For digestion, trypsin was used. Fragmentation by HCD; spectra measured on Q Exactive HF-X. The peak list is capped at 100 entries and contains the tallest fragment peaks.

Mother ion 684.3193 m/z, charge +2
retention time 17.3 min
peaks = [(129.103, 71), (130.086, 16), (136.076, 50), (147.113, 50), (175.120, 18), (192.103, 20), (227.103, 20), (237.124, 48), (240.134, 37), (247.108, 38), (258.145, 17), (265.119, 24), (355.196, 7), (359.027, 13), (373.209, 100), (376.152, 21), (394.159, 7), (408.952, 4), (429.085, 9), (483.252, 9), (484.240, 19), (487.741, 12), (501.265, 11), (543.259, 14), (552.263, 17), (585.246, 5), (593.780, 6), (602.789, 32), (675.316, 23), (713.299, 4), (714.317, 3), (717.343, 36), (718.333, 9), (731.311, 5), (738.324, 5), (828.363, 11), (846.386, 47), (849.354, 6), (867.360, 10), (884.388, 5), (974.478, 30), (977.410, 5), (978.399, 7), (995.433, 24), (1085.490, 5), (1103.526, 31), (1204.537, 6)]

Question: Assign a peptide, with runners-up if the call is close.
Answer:
1. YTEKESEQPEK | 99%

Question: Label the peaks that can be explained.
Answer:
147.113  y1+
373.209  y3+
501.265  y4+
717.343  y6+
846.386  y7+
974.478  y8+
487.741  y8++
1103.526  y9+
552.263  y9++
602.789  y10++
265.119  b2+
394.159  b3+
738.324  b6+
995.433  b8+
129.103  y1-H2O+
130.086  y1-NH3+
258.145  y2-H2O+
355.196  y3-H2O+
483.252  y4-H2O+
484.240  y4-NH3+
828.363  y7-H2O+
543.259  y9-H2O++
593.780  y10-H2O++
247.108  b2-H2O+
376.152  b3-H2O+
849.354  b7-H2O+
977.410  b8-H2O+
978.399  b8-NH3+
237.124  a2+
675.316  p-H2O++
227.103  internal PE
136.076  Imm-Y

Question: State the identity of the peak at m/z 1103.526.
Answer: m/z 1103.526 is due to y9+, that is, the last 9 residues (EKESEQPEK), charge 1+.

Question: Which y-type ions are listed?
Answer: y1, y3, y4, y6, y7, y8, y9 and y10.

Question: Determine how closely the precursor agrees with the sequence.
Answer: From the calculated m/z, 684.3199, an error of -0.9 ppm follows.

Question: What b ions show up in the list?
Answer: b2, b3, b6 and b8.